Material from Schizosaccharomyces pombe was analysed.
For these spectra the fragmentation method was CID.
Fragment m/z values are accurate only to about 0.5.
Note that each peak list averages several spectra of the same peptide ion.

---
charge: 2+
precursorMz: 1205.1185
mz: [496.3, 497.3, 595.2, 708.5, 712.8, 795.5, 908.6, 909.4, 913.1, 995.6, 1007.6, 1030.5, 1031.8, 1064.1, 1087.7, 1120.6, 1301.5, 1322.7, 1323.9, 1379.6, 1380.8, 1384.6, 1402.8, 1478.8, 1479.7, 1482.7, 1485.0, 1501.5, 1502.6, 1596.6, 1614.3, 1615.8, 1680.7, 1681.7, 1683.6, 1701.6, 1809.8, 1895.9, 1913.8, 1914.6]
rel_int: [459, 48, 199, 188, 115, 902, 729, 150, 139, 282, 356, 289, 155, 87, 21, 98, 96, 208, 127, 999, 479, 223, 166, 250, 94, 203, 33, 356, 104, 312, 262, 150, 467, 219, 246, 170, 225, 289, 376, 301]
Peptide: SINVWESDVGDSLVLSLVSAYR 99%
Modifications: none
Calculated mass: 2408.2224 Da
Cleavages seen: 12 of 21
Organism: Schizosaccharomyces pombe
Stretches of unproven order: S1-W5, S7-D8, D11-S12, S19-R22
Peak labels: 496.3 [y4+], 497.3 [y4+ isotope], 595.2 [y5+], 708.5 [y6+], 795.5 [y7+], 908.6 [y8+], 909.4 [y8+ isotope], 1007.6 [y9+], 1030.5 [b9+], 1087.7 [b10+], 1120.6 [y10+], 1322.7 [y12+], 1379.6 [y13+], 1384.6 [b13-H2O+], 1402.8 [b13+], 1478.8 [y14+], 1479.7 [y14+ isotope], 1501.5 [b14+], 1502.6 [b14+ isotope], 1680.7 [y16+], 1681.7 [y16+ isotope], 1683.6 [b16-H2O+], 1701.6 [b16+], 1809.8 [y17+], 1895.9 [b18-H2O+], 1913.8 [b18+]